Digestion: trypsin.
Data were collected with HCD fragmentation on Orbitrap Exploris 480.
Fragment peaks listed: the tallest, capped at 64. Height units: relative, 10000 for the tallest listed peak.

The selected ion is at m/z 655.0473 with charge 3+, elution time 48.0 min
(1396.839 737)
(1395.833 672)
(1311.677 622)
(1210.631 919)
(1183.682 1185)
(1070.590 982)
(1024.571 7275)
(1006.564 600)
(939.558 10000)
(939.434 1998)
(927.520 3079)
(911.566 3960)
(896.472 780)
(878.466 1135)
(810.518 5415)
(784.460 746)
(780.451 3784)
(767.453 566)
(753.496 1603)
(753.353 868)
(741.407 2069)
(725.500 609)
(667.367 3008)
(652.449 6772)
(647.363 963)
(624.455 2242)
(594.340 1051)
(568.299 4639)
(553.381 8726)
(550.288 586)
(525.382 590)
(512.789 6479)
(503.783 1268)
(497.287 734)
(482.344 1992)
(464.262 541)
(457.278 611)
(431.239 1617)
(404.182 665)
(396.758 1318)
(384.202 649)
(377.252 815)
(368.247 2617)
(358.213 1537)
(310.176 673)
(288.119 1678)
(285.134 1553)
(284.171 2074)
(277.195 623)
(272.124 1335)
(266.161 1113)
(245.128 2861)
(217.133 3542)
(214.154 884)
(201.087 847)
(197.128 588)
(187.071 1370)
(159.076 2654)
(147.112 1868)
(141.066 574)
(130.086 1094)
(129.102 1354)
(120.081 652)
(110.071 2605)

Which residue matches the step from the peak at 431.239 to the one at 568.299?
A residue mass of 137.059, that of histidine (H), matches the observed gap of 137.060.

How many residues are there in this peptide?
17 residues.

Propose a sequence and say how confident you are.
RLVLAVTGEPFLVHFHK (confident, 99%)

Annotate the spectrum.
{"Imm-H": 110.07, "Imm-F": 120.08, "y1-H2O": 129.10, "y1-NH3": 130.09, "internal-TG-H2O": 141.07, "y1": 147.11, "internal-TG": 159.08, "internal-GE": 187.07, "internal-PF-CO": 217.13, "internal-PF": 245.13, "y2-H2O": 266.16, "b5(2+)": 277.20, "y2": 284.17, "internal-HF": 285.13, "internal-TGE": 288.12, "internal-PFL": 358.21, "b7-H2O(2+)": 368.25, "b7(2+)": 377.25, "internal-VHF": 384.20, "b8-H2O(2+)": 396.76, "y3": 431.24, "internal-PFLV": 457.28, "y7(2+)": 464.26, "b4": 482.34, "internal-FLVH": 497.29, "y8(2+)": 512.79, "a5": 525.38, "y4-H2O": 550.29, "b5": 553.38, "y4": 568.30, "internal-PFLVH": 594.34, "a6": 624.46, "b6": 652.45, "y5": 667.37, "a7": 725.50, "internal-PFLVHF": 741.41, "b7": 753.50, "y6": 780.45, "b8": 810.52, "a9": 911.57, "y7": 927.52, "b9": 939.56, "y8": 1024.57, "b11": 1183.68, "y10": 1210.63, "y11": 1311.68, "b13": 1395.83, "b13 M+1": 1396.84}